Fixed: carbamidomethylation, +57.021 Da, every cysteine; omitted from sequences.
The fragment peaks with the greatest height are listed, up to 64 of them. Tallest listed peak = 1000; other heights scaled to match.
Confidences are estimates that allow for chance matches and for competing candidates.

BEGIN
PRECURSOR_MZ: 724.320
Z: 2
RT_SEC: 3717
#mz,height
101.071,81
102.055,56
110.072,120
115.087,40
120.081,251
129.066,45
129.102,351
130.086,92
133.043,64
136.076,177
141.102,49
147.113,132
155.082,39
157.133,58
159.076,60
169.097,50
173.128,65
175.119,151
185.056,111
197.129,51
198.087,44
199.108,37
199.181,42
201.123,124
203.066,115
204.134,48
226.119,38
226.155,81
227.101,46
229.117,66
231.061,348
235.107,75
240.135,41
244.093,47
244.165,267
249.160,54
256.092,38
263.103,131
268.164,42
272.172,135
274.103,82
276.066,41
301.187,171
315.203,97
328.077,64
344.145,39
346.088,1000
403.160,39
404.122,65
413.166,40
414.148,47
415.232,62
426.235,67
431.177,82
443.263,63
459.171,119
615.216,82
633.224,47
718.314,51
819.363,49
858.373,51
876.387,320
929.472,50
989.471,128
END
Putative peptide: DDDLLGTCDQAPK
Confidence: confident, 99%
Elemental formula: C58H94N16O25S
Monoisotopic mass: 1446.6297 Da
Cleavages seen: 10 of 12
Organism: Homo sapiens
Measured neutral mass: 1446.625 Da
Residues the ladder does not order: C8-D9
Assignments: y1 +K 147.113, y2 +P 244.165, y3 +A 315.203, y4 +Q 443.263, y6 +CD 718.314, y7 +T 819.363, y8 +G 876.387, y9 +L 989.471, b2 +DD 231.061, b3 +D 346.088, b4 +L 459.171, y1-H2O 129.102, y1-NH3 130.086, y2-H2O 226.155, y4-NH3 426.235, y8-H2O 858.373, b3-H2O 328.077, a2 203.066, a4 431.177, internal AP-CO 141.102, internal GT 159.076, internal AP 169.097, internal DL-CO 201.123, internal DL 229.117, internal DQ 244.093, internal CD 276.066, internal DDL 344.145, internal CDQ 404.122, imm Q 101.071, imm C(cam) 133.043

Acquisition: The biological source of the sample is Homo sapiens. The sample: material: peripheral blood mononuclear cells; treatment: inflammatory stimulation; extract: cytoplasmic protein fraction; method: Q Exactive, shotgun LC-MS/MS. Proteins were cut into peptides with trypsin. Fragmentation = HCD.